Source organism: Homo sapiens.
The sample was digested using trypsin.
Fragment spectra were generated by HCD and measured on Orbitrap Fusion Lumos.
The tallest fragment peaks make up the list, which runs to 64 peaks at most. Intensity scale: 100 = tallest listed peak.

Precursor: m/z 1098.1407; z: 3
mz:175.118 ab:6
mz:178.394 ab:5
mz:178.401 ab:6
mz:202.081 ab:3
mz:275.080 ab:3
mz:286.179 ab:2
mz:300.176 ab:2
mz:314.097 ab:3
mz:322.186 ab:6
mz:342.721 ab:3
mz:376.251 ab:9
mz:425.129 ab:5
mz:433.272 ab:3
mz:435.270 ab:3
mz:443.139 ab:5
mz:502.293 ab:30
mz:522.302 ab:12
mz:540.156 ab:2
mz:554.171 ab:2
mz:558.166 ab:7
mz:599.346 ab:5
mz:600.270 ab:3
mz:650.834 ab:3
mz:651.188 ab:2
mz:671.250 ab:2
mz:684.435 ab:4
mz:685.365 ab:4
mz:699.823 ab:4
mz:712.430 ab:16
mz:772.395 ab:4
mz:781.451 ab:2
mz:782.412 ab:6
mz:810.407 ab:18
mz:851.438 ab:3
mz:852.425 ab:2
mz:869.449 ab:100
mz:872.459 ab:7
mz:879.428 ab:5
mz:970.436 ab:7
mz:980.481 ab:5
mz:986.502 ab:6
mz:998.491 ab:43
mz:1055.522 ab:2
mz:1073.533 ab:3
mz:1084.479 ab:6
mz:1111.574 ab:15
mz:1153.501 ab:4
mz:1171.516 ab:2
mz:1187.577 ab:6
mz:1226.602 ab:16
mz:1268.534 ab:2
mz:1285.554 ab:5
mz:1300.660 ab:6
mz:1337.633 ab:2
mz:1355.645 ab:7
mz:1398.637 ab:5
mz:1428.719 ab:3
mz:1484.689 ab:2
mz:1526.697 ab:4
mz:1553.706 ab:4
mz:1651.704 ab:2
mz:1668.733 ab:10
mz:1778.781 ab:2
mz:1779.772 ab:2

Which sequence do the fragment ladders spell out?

Since the precursor at m/z 1098.1407 has charge 3+, its neutral mass is 3291.400 Da.

y series, C-terminal end first, starting from the mass of water plus a proton (19.018):
y1 175.118: +156.100 = R
y2 322.186: +147.068 = F
y3 435.270: +113.084 = L/I
y4 522.302: +87.032 = S
y5 685.365: +163.063 = Y
y6 772.395: +87.030 = S
y7 869.449: +97.054 = P
y8 998.491: +129.042 = E
y9 1111.574: +113.083 = L/I
y10 1226.602: +115.028 = D
y11 1355.645: +129.043 = E
y12 1484.689: +129.044 = E
Whole peptide (MH+) minus the last y ion: 1807.72 = unidentified residues

Beginning at a proton (1.007), read the b ions from the N-terminus:
b1 376.251: +375.244 = A with the terminal +304.21
b2 433.272: +57.021 = G
b3 600.270: +166.998 = S(+79.97)
b5 810.407: +210.137 = possibly L/I + P
b6 970.436: +160.029 = C(+57.02)
b7 1084.479: +114.043 = N
b8 1171.516: +87.037 = S
b9 1285.554: +114.038 = N
b10 1398.637: +113.083 = L/I
b11 1526.697: +128.060 = Q

b 1526.697 plus y 1484.689 differs from the neutral mass plus two protons by 282.03 = unidentified residues

Result: (+304.21)-AGS(+79.97)(210.137 Da)C(+57.02)NSNLQ(282.03 Da)EEDLEPSYSLFR, incomplete where a mass is shown. L is written for L/I.

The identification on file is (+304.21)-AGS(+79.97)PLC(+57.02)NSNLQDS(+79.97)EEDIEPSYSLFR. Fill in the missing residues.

210.137 = PL (calculated 210.137)
282.03 = DS(+79.97) (calculated 282.025)
Peptide mass: 3291.400 Da (calculated).

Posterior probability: 0.99
Ions assigned: 175.118 = y1, 202.081 = internal-NS, 275.080 = internal-C(+57.02)N, 322.186 = y2, 376.251 = b1, 433.272 = b2, 435.270 = y3, 502.293 = b3-H3PO4, 522.302 = y4, 599.346 = b4-H3PO4, 600.270 = b3, 685.365 = y5, 712.430 = b5-H3PO4, 772.395 = y6, 782.412 = a5, 810.407 = b5, 851.438 = y7-H2O, 852.425 = y7-NH3, 869.449 = y7, 872.459 = b6-H3PO4, 970.436 = b6, 980.481 = y8-H2O, 986.502 = b7-H3PO4, 998.491 = y8, 1073.533 = b8-H3PO4, 1084.479 = b7, 1111.574 = y9, 1153.501 = b8-H2O, 1171.516 = b8, 1187.577 = b9-H3PO4, 1226.602 = y10, 1268.534 = b9-NH3, 1285.554 = b9, 1300.660 = b10-H3PO4, 1337.633 = y11-H2O, 1355.645 = y11, 1398.637 = b10, 1428.719 = b11-H3PO4, 1484.689 = y12, 1526.697 = b11, 1553.706 = y13-H3PO4, 1668.733 = y14-H3PO4